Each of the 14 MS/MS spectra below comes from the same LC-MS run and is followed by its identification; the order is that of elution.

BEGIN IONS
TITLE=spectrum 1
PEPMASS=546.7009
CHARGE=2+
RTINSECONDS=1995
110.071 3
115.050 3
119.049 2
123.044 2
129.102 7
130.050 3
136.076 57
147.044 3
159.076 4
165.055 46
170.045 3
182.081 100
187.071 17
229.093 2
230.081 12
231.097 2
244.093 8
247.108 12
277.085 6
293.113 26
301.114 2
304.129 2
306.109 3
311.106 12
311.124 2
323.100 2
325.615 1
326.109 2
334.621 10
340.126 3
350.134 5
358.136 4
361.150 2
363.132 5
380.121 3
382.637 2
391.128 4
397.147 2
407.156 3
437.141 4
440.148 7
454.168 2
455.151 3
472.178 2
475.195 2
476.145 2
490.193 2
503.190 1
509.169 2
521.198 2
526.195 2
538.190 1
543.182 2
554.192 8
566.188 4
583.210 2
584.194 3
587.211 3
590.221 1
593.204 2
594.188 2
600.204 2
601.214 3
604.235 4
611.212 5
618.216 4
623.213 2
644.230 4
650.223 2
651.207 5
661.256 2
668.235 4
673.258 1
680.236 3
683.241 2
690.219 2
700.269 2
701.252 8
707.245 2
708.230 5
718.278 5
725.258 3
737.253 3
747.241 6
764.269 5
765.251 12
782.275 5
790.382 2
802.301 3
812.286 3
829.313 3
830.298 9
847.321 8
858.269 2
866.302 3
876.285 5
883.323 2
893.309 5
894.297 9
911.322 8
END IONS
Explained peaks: [(182.081, "y1 +Y"), (311.124, "y2 +E"), (311.106, "b2 +YM[Oxidation]"), (440.148, "b3 +E"), (554.192, "b4 +N"), (611.212, "b5 +G"), (668.235, "b6 +G"), (725.258, "b7 +G"), (782.275, "b8 +G"), (911.322, "b9 +E"), (293.113, "y2-H2O"), (350.134, "y3-H2O"), (407.156, "y4-H2O"), (521.198, "y6-H2O"), (247.108, "b2-CH4SO"), (490.193, "b4-CH4SO"), (593.204, "b5-H2O"), (594.188, "b5-NH3"), (604.235, "b6-CH4SO"), (650.223, "b6-H2O"), (651.207, "b6-NH3"), (661.256, "b7-CH4SO"), (707.245, "b7-H2O"), (708.230, "b7-NH3"), (718.278, "b8-CH4SO"), (764.269, "b8-H2O"), (765.251, "b8-NH3"), (847.321, "b9-CH4SO"), (893.309, "b9-H2O"), (894.297, "b9-NH3"), (526.195, "a4"), (883.323, "a9"), (538.190, "p-NH3++"), (115.050, "int(GG)"), (159.076, "int(GE-CO)"), (187.071, "int(GE)"), (229.093, "int(NGG)"), (244.093, "int(EN)"), (277.085, "int(M[Oxidation]E)"), (301.114, "int(ENG)"), (358.136, "int(ENGG)"), (391.128, "int(M[Oxidation]EN)"), (136.076, "imm Y")]
Possible peptides:
- YM[Oxidation]ENGGGGEY (confidence 0.99)
Mass error: +0.6 ppm

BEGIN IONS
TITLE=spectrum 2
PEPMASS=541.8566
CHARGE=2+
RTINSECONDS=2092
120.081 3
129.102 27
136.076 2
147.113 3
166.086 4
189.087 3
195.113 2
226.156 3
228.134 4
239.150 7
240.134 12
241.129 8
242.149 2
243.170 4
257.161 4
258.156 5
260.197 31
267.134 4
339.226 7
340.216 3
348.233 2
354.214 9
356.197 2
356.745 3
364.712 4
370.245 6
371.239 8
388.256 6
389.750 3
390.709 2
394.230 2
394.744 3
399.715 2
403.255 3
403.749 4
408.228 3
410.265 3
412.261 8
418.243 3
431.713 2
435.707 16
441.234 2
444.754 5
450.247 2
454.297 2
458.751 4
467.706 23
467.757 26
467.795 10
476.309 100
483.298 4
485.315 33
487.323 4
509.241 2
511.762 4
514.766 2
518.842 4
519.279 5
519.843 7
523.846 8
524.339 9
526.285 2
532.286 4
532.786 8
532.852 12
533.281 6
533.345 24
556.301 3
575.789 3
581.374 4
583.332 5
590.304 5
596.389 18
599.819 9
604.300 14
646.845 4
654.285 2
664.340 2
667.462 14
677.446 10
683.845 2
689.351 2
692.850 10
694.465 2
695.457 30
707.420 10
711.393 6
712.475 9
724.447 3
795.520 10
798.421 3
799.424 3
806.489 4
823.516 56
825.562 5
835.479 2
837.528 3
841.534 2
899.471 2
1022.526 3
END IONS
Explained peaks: [(260.197, "y2 +KL"), (388.256, "y3 +Q"), (487.323, "y4 +V"), (712.475, "y6 +PK"), (825.562, "y7 +I"), (258.156, "b2 +TR"), (371.239, "b3 +I"), (596.389, "b5 +PK"), (695.457, "b6 +V"), (348.233, "b6++"), (823.516, "b7 +Q"), (412.261, "b7++"), (476.309, "b8++ +K"), (243.170, "y2-NH3"), (370.245, "y3-H2O"), (241.129, "b2-NH3"), (354.214, "b3-NH3"), (677.446, "b6-H2O"), (339.226, "b6-H2O++"), (806.489, "b7-NH3"), (403.255, "b7-H2O++"), (403.749, "b7-NH3++"), (467.795, "b8-NH3++"), (667.462, "a6"), (795.520, "a7"), (532.852, "p-H2O++"), (533.345, "p-NH3++"), (226.156, "int(PK)"), (228.134, "int(VQ)"), (257.161, "int(QK)"), (581.374, "int(PKVQK)")]
Possible peptides:
- TRIPKVQKL (confidence 0.99)
Mass error: +1.4 ppm

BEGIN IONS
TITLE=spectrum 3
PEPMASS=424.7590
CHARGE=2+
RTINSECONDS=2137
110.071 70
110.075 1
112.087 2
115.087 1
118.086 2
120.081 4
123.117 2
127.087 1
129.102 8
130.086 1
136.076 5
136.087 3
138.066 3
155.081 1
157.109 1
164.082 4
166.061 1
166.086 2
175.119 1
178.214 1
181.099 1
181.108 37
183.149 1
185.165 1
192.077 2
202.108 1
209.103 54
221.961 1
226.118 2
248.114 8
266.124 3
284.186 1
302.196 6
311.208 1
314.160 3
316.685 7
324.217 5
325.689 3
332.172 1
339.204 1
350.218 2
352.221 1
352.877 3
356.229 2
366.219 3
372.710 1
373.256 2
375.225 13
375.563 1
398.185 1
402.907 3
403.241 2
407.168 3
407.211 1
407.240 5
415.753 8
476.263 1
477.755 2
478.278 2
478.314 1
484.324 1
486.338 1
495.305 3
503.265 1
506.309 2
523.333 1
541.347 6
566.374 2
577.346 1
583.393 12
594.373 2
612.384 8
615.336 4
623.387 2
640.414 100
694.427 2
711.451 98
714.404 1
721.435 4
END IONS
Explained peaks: [(118.086, "y1 +V"), (373.256, "y3 +RV"), (486.338, "y4 +I"), (583.393, "y5 +P"), (640.414, "y6 +G"), (711.451, "y7 +A"), (356.229, "y7++"), (209.103, "b2 +HA"), (266.124, "b3 +G"), (476.263, "b5 +PI"), (316.685, "b6++ +R"), (366.219, "b7++ +V"), (623.387, "y6-NH3"), (694.427, "y7-NH3"), (248.114, "b3-H2O"), (615.336, "b6-NH3"), (714.404, "b7-NH3"), (181.108, "a2"), (415.753, "p-H2O++"), (127.087, "int(GP-CO)"), (155.081, "int(GP)"), (226.118, "int(AGP)"), (339.204, "int(AGPI)"), (110.071, "imm H"), (112.087, "imm R-NH3")]
Possible peptides:
- HAGPIRVV (confidence 0.99)
Mass error: +0.7 ppm

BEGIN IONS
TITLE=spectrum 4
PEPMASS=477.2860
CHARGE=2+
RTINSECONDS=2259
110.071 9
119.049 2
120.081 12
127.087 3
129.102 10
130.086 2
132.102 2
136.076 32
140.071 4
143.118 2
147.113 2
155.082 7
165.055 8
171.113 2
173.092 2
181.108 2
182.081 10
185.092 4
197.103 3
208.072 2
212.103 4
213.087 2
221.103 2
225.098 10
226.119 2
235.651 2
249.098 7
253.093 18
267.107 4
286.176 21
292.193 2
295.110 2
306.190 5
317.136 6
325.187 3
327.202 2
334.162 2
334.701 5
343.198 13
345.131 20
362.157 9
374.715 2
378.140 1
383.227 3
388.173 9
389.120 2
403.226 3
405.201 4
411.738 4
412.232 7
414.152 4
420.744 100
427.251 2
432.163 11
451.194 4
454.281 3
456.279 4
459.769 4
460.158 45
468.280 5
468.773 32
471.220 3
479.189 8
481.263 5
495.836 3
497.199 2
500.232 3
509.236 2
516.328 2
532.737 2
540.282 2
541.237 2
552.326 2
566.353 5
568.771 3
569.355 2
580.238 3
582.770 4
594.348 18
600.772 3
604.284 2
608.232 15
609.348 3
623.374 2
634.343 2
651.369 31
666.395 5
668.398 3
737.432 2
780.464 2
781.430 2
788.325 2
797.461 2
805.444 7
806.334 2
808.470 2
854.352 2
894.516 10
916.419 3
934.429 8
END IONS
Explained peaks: [(132.102, "y1 +L"), (286.176, "y3 +PG"), (343.198, "y4 +G"), (456.279, "y5 +L"), (797.461, "y8 +RNA"), (427.251, "b3 +RRN"), (306.190, "b5++ +AL"), (668.398, "b6 +G"), (334.701, "b6++"), (383.227, "b7++ +P"), (411.738, "b8++ +G"), (171.113, "y2-H2O"), (325.187, "y4-H2O"), (481.263, "b4-NH3"), (594.348, "b5-NH3"), (651.369, "b6-NH3"), (374.715, "b7-NH3++"), (805.444, "b8-NH3"), (403.226, "b8-NH3++"), (468.280, "p-H2O++"), (468.773, "p-NH3++"), (212.103, "int(GPG)")]
Possible peptides:
- RRNALGPGL (confidence 0.99)
Mass error: +0.8 ppm

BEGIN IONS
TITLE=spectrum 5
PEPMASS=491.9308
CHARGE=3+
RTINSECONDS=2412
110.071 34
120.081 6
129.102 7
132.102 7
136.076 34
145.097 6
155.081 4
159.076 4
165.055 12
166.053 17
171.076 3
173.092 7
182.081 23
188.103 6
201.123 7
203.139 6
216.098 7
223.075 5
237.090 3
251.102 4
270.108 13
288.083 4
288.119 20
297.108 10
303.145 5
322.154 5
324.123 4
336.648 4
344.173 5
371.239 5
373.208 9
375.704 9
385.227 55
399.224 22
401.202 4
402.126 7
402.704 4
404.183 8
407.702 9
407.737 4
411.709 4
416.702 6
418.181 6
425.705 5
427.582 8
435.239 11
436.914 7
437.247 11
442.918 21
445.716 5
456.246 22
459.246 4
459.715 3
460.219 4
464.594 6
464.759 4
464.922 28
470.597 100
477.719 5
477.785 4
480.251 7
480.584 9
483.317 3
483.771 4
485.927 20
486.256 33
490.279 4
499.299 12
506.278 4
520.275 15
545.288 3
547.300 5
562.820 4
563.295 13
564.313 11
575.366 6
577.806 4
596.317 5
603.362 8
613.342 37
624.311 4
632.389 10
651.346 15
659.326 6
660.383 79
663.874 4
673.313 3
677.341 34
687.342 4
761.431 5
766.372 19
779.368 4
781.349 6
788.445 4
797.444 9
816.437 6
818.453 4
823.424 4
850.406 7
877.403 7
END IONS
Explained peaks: [(166.053, "y1 +M[Oxidation]"), (322.154, "y2 +R"), (435.239, "y3 +I"), (563.295, "y4 +Q"), (677.341, "y5 +N"), (407.702, "y6++ +H"), (577.806, "y10++"), (490.279, "b4"), (603.362, "b5 +L"), (660.383, "b6 +G"), (797.444, "b7 +H"), (399.224, "b7++"), (456.246, "b8++ +N"), (520.275, "b9++ +Q"), (371.239, "y3-CH4SO"), (499.299, "y4-CH4SO"), (545.288, "y4-H2O"), (613.342, "y5-CH4SO"), (375.704, "y6-CH4SO++"), (303.145, "b2-NH3"), (575.366, "a5"), (632.389, "a6"), (470.597, "p-CH4SO+++"), (485.927, "p-H2O+++"), (486.256, "p-NH3+++"), (110.071, "imm H"), (136.076, "imm Y")]
Possible peptides:
- YRLGLGHNQIRM[Oxidation] (confidence 0.99)
Mass error: +2.4 ppm

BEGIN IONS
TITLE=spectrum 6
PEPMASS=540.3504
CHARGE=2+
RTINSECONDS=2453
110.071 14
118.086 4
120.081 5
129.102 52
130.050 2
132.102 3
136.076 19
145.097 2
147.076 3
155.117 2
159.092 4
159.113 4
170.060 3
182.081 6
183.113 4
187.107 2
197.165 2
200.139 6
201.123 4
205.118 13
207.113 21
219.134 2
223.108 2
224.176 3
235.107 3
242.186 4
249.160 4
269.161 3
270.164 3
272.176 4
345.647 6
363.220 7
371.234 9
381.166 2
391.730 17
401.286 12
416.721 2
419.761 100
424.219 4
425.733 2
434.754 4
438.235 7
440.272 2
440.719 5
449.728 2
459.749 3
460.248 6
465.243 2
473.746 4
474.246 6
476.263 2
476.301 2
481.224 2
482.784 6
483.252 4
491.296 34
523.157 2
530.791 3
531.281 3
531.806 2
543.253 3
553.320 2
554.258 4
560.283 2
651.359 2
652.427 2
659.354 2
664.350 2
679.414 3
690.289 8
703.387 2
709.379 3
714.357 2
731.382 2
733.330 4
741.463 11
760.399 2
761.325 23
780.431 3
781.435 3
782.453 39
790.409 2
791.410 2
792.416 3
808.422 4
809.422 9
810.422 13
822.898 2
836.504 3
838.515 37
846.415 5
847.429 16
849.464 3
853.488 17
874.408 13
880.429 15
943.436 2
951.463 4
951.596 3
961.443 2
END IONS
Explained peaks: [(132.102, "y1 +I"), (401.286, "y3 +LR"), (741.463, "y6 +PKD"), (371.234, "y6++"), (838.515, "y7 +P"), (419.761, "y7++"), (951.596, "y8 +L"), (476.301, "y8++"), (242.186, "b2 +KL"), (679.414, "b6"), (224.176, "b2-H2O"), (438.235, "int(PPKD)")]
Possible peptides:
- KLPPKDLRI (confidence 0.99)
Mass error: -0.0 ppm
Likely interfering peptide: SFSTVHEKF (2+, m/z 541.27): b2 235.107, y4 560.283, y5 659.354, y6 760.399, y7 847.429

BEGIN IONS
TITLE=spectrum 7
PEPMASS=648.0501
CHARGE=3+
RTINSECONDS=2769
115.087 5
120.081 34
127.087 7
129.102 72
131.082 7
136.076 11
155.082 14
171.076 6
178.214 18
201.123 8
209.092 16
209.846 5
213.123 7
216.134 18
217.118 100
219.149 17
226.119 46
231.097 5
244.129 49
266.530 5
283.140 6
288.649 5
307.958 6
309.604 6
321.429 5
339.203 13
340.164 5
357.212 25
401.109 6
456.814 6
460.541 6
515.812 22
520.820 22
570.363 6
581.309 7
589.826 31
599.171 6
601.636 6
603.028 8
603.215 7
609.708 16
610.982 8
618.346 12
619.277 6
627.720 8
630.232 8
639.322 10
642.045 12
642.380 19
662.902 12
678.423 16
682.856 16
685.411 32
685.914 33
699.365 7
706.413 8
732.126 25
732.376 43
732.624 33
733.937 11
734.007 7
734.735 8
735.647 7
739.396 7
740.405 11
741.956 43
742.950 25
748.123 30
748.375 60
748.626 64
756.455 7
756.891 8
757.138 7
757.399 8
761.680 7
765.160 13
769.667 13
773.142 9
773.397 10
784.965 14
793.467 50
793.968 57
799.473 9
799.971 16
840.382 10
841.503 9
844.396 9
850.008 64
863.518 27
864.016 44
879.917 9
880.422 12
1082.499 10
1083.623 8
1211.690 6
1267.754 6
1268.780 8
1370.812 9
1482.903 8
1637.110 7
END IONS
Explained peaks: [(217.118, "y2 +PT"), (618.346, "y6"), (678.423, "y12++"), (742.950, "y13++ +E"), (793.467, "y14++ +T"), (850.008, "y15++ +I"), (609.708, "y16+++ +K"), (244.129, "b2 +DK"), (357.212, "b3 +I"), (1083.623, "b9"), (662.902, "b11++ +KL"), (706.413, "b12++ +S"), (799.473, "b14++ +VS"), (863.518, "b15++ +K"), (841.503, "y8-H2O"), (733.937, "y13-H2O++"), (784.965, "y14-NH3++"), (226.119, "b2-H2O"), (339.203, "b3-H2O"), (216.134, "a2"), (642.045, "p-H2O+++"), (642.380, "p-NH3+++"), (793.968, "y14++ isotope"), (799.971, "b14++ isotope"), (864.016, "b15++ isotope")]
Possible peptides:
- DKITELRVQKLSVSKPT (confidence 0.99)
Mass error: +1.3 ppm

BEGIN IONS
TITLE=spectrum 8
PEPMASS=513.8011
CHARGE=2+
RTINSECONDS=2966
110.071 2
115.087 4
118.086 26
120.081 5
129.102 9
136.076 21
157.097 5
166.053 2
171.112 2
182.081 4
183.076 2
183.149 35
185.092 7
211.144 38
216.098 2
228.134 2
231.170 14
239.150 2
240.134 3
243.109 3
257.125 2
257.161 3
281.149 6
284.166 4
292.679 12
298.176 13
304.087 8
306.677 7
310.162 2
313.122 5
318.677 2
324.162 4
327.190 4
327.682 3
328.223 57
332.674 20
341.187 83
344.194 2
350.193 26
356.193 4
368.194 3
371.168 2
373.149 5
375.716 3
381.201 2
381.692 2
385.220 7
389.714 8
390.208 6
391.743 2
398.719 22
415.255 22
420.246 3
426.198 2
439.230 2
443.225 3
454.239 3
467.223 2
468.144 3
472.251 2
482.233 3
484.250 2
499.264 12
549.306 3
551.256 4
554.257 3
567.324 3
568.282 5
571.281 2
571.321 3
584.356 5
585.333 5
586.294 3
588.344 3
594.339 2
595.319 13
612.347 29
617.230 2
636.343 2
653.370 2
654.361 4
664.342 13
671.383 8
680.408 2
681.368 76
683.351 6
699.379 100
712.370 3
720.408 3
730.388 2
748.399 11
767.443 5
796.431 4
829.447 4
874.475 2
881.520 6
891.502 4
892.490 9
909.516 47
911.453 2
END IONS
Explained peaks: [(118.086, "y1 +V"), (231.170, "y2 +L"), (328.223, "y3 +P"), (415.255, "y4 +S"), (257.161, "b2 +KQ"), (385.220, "b3 +Q"), (499.264, "b4 +N"), (612.347, "b5 +I"), (306.677, "b5++"), (699.379, "b6 +S"), (350.193, "b6++"), (796.431, "b7 +P"), (398.719, "b7++"), (909.516, "b8 +L"), (239.150, "b2-H2O"), (240.134, "b2-NH3"), (368.194, "b3-NH3"), (482.233, "b4-NH3"), (594.339, "b5-H2O"), (595.319, "b5-NH3"), (681.368, "b6-H2O"), (341.187, "b6-H2O++"), (389.714, "b7-H2O++"), (390.208, "b7-NH3++"), (891.502, "b8-H2O"), (892.490, "b8-NH3"), (584.356, "a5"), (671.383, "a6"), (881.520, "a8"), (157.097, "int(SP-CO)"), (183.149, "int(PL-CO)"), (185.092, "int(SP)"), (211.144, "int(PL)"), (228.134, "int(NI)"), (243.109, "int(QN)"), (257.125, "int(QQ)"), (298.176, "int(ISP)"), (356.193, "int(QNI)"), (371.168, "int(QQN)"), (443.225, "int(QNIS)"), (484.250, "int(QQNI)")]
Possible peptides:
- KQQNISPLV (confidence 0.99)
Mass error: +0.7 ppm

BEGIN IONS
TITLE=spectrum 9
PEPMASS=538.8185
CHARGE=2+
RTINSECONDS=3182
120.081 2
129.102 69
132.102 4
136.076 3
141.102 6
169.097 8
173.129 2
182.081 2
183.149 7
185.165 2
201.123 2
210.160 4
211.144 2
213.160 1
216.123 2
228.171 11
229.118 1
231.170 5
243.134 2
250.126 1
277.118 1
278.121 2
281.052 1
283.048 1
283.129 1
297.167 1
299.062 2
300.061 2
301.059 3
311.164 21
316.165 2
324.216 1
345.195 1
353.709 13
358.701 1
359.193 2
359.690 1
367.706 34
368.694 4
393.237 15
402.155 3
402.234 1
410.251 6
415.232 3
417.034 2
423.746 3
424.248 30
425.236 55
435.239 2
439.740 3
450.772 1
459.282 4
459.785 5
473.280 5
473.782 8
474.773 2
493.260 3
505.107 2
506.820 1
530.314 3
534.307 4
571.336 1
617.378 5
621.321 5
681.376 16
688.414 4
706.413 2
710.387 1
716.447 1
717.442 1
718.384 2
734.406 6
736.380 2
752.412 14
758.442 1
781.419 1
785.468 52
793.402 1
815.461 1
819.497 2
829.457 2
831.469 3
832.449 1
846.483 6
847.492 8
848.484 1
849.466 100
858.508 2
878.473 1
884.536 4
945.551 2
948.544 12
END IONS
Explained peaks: [(132.102, "y1 +I"), (435.239, "y3 +RM[Oxidation]"), (534.307, "y4 +V"), (681.376, "y5 +F"), (752.412, "y6 +A"), (849.466, "y7 +P"), (425.236, "y7++"), (474.773, "y8++ +V"), (228.171, "b2 +KV"), (617.378, "y5-CH4SO"), (688.414, "y6-CH4SO"), (785.468, "y7-CH4SO"), (393.237, "y7-CH4SO++"), (884.536, "y8-CH4SO"), (210.160, "b2-H2O"), (211.144, "b2-NH3"), (506.820, "p-CH4SO++"), (316.165, "int(PAF)"), (415.232, "int(VPAF)"), (571.336, "int(PAFVR)"), (120.081, "imm F")]
Possible peptides:
- KVPAFVRM[Oxidation]I (confidence 0.99)
Mass error: +1.1 ppm

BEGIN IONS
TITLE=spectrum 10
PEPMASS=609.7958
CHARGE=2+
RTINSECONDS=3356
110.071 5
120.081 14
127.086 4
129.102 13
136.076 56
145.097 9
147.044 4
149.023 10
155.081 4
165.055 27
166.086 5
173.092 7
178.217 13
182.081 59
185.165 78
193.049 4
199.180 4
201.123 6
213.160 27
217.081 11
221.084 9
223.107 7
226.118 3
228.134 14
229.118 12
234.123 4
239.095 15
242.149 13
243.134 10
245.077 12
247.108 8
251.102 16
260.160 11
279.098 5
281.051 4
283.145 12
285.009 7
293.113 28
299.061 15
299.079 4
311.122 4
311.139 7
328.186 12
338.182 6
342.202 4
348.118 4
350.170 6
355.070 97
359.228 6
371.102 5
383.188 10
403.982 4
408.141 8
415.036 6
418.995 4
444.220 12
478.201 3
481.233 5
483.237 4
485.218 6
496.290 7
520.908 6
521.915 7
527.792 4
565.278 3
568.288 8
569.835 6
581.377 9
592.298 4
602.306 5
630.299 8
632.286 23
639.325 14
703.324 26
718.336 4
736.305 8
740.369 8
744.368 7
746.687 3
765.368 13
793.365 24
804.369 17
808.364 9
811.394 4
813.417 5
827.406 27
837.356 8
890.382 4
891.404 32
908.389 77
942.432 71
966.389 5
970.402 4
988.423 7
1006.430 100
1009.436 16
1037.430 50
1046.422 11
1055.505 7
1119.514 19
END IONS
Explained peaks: [(182.081, "y1 +Y"), (338.182, "y2 +R"), (485.218, "y3 +M[Oxidation]"), (632.286, "y4 +F"), (703.324, "y5 +A"), (804.369, "y6 +T"), (891.404, "y7 +S"), (1006.430, "y8 +D"), (1119.514, "y9 +L"), (213.160, "b2 +VL"), (328.186, "b3 +D"), (568.288, "y4-CH4SO"), (639.325, "y5-CH4SO"), (740.369, "y6-CH4SO"), (827.406, "y7-CH4SO"), (942.432, "y8-CH4SO"), (988.423, "y8-H2O"), (185.165, "a2"), (120.081, "imm F"), (136.076, "imm Y")]
Possible peptides:
- VLDSTAFM[Oxidation]RY (confidence 0.99)
Mass error: +1.6 ppm
Likely interfering peptide: ATDRWYDEY (2+, m/z 609.76): b2 173.092, y2 311.122, b4 444.220, b5 630.299, b6 793.365, b7 908.389, b8 1037.430, y7 1046.422

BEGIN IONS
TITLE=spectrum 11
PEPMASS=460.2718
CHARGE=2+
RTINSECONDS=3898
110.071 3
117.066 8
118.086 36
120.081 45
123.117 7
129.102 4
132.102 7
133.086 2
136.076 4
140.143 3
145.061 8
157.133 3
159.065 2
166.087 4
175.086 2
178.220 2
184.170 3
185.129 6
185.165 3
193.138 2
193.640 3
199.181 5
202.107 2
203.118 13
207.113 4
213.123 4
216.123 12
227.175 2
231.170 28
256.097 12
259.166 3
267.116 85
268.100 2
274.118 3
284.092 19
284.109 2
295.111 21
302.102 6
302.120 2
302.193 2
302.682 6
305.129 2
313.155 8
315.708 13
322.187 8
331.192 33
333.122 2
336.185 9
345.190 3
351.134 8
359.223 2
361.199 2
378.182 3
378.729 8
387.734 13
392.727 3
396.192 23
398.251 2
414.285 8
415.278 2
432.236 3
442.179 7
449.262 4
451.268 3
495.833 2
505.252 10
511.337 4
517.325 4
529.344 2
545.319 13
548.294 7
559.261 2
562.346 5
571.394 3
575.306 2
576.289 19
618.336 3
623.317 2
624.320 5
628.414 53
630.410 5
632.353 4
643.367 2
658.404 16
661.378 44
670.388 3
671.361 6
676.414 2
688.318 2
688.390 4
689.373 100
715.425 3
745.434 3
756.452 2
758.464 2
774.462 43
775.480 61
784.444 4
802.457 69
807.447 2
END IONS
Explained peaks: [(118.086, "y1 +V"), (231.170, "y2 +L"), (571.394, "y5 +RAL"), (628.414, "y6 +G"), (775.480, "y7 +F"), (145.061, "b2 +GS"), (505.252, "b5 +FGR"), (576.289, "b6 +A"), (689.373, "b7 +L"), (345.190, "b7++"), (802.457, "b8 +L"), (274.118, "b3-H2O"), (559.261, "b6-NH3"), (671.361, "b7-H2O"), (336.185, "b7-H2O++"), (784.444, "b8-H2O"), (392.727, "b8-H2O++"), (117.066, "a2"), (548.294, "a6"), (661.378, "a7"), (774.462, "a8"), (451.268, "p-H2O++"), (157.133, "int(AL-CO)"), (185.129, "int(AL)"), (199.181, "int(LL-CO)"), (227.175, "int(LL)"), (361.199, "int(FGR)"), (398.251, "int(GRAL)"), (432.236, "int(FGRA)"), (120.081, "imm F")]
Possible peptides:
- GSFGRALLV (confidence 0.99)
Mass error: +0.4 ppm

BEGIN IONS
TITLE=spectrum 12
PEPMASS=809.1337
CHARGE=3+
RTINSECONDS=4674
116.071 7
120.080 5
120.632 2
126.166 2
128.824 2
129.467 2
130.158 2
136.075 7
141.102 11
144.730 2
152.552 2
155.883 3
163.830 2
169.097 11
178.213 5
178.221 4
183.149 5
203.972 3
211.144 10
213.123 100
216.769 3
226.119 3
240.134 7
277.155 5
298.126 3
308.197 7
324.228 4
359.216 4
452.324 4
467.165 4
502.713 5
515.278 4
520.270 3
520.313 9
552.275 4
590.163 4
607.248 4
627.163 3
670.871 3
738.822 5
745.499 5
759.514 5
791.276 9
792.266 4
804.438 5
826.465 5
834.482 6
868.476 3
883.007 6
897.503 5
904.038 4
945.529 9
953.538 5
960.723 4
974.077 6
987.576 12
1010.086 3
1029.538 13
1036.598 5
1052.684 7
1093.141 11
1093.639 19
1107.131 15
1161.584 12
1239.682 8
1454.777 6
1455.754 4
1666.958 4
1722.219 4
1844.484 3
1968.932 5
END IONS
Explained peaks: [(116.071, "y1 +P"), (213.123, "y2 +P"), (520.313, "y5 +PPL"), (1093.639, "y20++"), (169.097, "b2 +AP"), (240.134, "b3 +A"), (1161.584, "b11"), (1454.777, "b14 +PPV"), (953.538, "b18++"), (1107.131, "b21++ +PPL"), (308.197, "y3-H2O"), (1036.598, "y19-NH3++"), (141.102, "a2"), (183.149, "int(PL-CO)"), (211.144, "int(PL)"), (324.228, "int(PLL)"), (452.324, "int(KPLL)")]
Possible peptides:
- APAPAPEERIEPPVKPLLPPLPP (confidence 0.90)
Mass error: +0.5 ppm

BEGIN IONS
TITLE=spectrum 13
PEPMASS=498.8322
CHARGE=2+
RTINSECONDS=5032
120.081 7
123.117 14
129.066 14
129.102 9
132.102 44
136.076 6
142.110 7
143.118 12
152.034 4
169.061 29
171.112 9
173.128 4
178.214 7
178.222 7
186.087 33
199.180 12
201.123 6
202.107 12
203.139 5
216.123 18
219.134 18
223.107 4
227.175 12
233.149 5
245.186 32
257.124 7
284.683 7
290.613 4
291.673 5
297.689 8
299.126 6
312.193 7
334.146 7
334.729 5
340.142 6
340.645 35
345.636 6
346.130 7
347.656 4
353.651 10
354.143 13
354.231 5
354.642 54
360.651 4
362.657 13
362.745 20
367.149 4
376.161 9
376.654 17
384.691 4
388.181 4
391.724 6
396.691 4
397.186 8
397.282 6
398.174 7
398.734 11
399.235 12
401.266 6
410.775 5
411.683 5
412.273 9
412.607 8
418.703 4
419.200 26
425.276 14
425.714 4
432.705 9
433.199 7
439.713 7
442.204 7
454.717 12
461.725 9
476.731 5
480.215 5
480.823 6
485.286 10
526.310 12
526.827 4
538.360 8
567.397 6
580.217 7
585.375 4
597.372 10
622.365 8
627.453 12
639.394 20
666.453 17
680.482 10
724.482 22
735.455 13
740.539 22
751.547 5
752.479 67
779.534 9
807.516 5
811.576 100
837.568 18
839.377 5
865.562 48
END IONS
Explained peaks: [(132.102, "y1 +I"), (245.186, "y2 +L"), (627.453, "y5 +RLL"), (740.539, "y6 +I"), (811.576, "y7 +A"), (186.087, "b2 +GQ"), (257.124, "b3 +A"), (526.310, "b5 +IR"), (639.394, "b6 +L"), (752.479, "b7 +L"), (865.562, "b8 +L"), (227.175, "y2-H2O"), (169.061, "b2-NH3"), (622.365, "b6-NH3"), (735.455, "b7-NH3"), (724.482, "a7"), (837.568, "a8")]
Possible peptides:
- GQAIRLLLI (confidence 0.99)
Mass error: +0.7 ppm

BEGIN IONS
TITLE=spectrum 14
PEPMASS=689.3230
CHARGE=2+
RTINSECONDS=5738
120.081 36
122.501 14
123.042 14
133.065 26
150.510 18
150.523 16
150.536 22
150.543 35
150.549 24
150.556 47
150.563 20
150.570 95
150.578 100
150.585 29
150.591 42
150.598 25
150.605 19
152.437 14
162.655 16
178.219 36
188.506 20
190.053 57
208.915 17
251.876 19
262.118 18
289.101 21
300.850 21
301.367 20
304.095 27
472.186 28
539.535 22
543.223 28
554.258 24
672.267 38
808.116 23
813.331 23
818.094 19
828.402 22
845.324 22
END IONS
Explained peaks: [(190.053, "b1 +[Acetyl]-M[Oxidation]"), (304.095, "b2 +N"), (472.186, "b4 +PA"), (543.223, "b5 +A"), (672.267, "b6 +E"), (120.081, "imm F")]
Possible peptides:
- [Acetyl]-M[Oxidation]NPAAEAEFNIL (confidence 0.90)
Mass error: +2.3 ppm

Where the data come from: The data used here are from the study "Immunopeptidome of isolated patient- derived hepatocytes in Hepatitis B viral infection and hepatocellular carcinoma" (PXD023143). Origin (species): Homo sapiens. Sample conditions: extract: HLA-I bound peptides (immunoprecipitation). Enzyme field: none; sample not digested. Fragment spectra were generated by HCD and measured on Orbitrap Fusion Lumos.